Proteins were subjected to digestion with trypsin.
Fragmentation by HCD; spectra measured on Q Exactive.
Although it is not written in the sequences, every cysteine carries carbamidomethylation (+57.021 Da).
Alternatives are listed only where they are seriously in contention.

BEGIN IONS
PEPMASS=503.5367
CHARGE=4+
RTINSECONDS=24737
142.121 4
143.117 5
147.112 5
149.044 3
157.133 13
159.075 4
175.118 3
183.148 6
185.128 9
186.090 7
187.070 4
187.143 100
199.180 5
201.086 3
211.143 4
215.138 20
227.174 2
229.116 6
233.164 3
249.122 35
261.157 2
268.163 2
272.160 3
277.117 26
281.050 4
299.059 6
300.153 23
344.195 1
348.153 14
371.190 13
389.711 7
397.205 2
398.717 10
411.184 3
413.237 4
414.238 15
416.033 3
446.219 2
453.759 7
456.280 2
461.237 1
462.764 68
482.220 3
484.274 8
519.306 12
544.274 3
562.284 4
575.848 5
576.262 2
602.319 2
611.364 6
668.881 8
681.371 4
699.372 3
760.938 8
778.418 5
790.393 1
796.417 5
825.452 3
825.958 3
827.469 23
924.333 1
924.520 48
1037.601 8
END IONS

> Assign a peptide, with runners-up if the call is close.
TLFEALDAILPPKRPSDK, probability 99%

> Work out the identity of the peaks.
a2: 187.143
y8++: 462.764
y8: 924.520
int. FE-CO: 249.122
int. FE: 277.117
int. ALD: 300.153
y7: 827.469
b2: 215.138
y7++: 414.238
int. FEA: 348.153
int. ALDA: 371.190
int. AL-CO: 157.133
y9++: 519.306
int. AL: 185.128
y12++: 668.881
y9: 1037.601
y14++: 760.938
y8-H2O++: 453.759
int. LD: 229.116
int. LP-CO: 183.148
y11++: 611.364
int. IL-CO: 199.180
y10++: 575.848
y1: 147.112
int. LDAI: 413.237
int. DA: 187.070
int. DA-CO: 159.075
b5: 562.284
int. LP: 211.143
b5-H2O: 544.274
int. LF-CO: 233.164
y15++ iso1: 825.958
int. EA: 201.086
y15++: 825.452
y4: 446.219
int. LF: 261.157
int. IL: 227.174
y5: 602.319
b7: 790.393
int. LFEA: 461.237
b3-H2O: 344.195

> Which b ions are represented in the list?
b2, b5 and b7.

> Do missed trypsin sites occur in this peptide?
Missed after K13; count 1.